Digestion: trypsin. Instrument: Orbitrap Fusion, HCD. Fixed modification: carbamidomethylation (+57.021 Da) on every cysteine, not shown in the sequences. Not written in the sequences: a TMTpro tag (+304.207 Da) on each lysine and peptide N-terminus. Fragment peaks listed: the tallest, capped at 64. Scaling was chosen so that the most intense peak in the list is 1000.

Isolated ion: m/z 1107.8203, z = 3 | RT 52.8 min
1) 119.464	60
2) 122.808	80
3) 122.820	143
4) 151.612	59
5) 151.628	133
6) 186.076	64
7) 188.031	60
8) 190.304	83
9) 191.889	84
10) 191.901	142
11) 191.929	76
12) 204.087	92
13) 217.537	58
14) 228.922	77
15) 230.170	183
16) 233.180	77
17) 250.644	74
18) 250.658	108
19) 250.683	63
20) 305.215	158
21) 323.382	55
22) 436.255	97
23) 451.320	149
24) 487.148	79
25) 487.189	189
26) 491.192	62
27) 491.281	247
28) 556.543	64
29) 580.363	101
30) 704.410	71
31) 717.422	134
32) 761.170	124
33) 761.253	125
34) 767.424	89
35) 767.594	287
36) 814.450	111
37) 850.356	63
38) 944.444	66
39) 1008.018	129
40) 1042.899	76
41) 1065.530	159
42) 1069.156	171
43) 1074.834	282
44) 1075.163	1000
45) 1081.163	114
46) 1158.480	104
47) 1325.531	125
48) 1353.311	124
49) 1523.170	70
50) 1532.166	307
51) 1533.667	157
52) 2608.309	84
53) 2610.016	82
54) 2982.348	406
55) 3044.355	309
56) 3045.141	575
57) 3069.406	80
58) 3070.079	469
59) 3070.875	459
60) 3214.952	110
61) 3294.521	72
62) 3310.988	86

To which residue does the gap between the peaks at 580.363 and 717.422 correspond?
Gap: 137.059 | Match: histidine (H) | Residue mass: 137.059

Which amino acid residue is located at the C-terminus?
Lysine (K).

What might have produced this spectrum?
MS(ph)DDDEDDEEEYGKEEHEK
Assignment confidence: confident, 99%
Next best: none close

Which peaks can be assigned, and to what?
305.215 = cleaved tag, 436.255 = b1, 451.320 = y1, 580.363 = y2, 704.410 = y6++, 717.422 = y3, 814.450 = y8++, 850.356 = b5-H3PO4, 1008.018 = y11++, 1065.530 = y12++, 1075.163 = precursor-H3PO4+++

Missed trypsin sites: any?
Missed cleavages: 1; C-terminal to K14.

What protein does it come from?
Transcription elongation factor SPT6 (Supt6h, Q62383), residues 124 to 142.